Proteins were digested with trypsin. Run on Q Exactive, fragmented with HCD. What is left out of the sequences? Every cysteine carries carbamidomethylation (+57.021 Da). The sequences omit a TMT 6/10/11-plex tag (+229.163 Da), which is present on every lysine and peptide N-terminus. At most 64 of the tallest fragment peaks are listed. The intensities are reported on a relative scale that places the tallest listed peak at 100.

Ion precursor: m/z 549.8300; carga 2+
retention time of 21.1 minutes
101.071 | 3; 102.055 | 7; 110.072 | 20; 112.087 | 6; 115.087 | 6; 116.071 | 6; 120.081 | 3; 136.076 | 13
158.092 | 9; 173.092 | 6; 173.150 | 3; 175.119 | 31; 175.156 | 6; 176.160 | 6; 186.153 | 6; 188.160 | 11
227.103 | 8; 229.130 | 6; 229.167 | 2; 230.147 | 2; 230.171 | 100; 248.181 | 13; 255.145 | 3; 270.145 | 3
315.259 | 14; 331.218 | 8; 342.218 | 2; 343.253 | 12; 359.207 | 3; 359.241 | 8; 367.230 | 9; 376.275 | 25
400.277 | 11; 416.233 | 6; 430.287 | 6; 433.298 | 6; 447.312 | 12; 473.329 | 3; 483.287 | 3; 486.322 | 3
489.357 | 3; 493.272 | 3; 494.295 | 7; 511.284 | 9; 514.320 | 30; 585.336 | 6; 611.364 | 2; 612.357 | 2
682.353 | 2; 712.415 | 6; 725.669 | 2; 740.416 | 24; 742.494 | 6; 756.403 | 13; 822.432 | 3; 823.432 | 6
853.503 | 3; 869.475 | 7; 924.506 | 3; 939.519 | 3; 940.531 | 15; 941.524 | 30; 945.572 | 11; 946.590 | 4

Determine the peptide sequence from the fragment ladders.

From precursor m/z 549.8300 and charge 2+, the neutral mass comes to 1097.645 Da.

Reading from the C-terminal end, the y series starts at water plus a proton (19.018):
y1 175.119: +156.101 = R
y3 359.241: +184.122 = possibly A + L/I (order not shown)
y5 585.336: +226.095 = possibly E + P (order not shown)
y7 756.403: +171.067 = possibly G + N (order not shown)
Remainder from the last y ion to MH+: 342.25 = L/I with the terminal +229.16

In the b series, reading runs from the N-terminus and begins at a proton (1.007):
b1 343.253: +342.246 = L/I with the terminal +229.16
b2 400.277: +57.024 = G
b3 514.320: +114.043 = N
b5 740.416: +226.096 = possibly E + P (order not shown)
b6 853.503: +113.087 = L/I
MH+ less water exceeds the last b ion by 227.14, corresponding to possibly A + R, or L/I + N, or Q + V (order not shown)

Given the precursor mass, the b ion at 853.503 and the y ion at 175.119 break bonds that are 71.04 apart: A

That gives LGN[226.096 Da]LAR; these steps do not settle the rest. L is written for L/I.

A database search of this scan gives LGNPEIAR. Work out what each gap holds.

PE accounts for the 226.096 gap (calc. 226.095).
The whole peptide comes to 1097.640 Da, against 1097.645 measured.

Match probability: 0.99
Ion assignments:
y1 +R 175.12
y3 +IA 359.24
y5 +PE 585.34
y7 +GN 756.40
b1 +L 343.25
b2 +G 400.28
b3 +N 514.32
b5 +PE 740.42
b6 +I 853.50
y1-NH3 158.09
y2-NH3 229.13
y3-NH3 342.22
y6-NH3 682.35
a1 315.26
a3 486.32
immonium E 102.06
immonium R-NH3 112.09
tag ion 230.17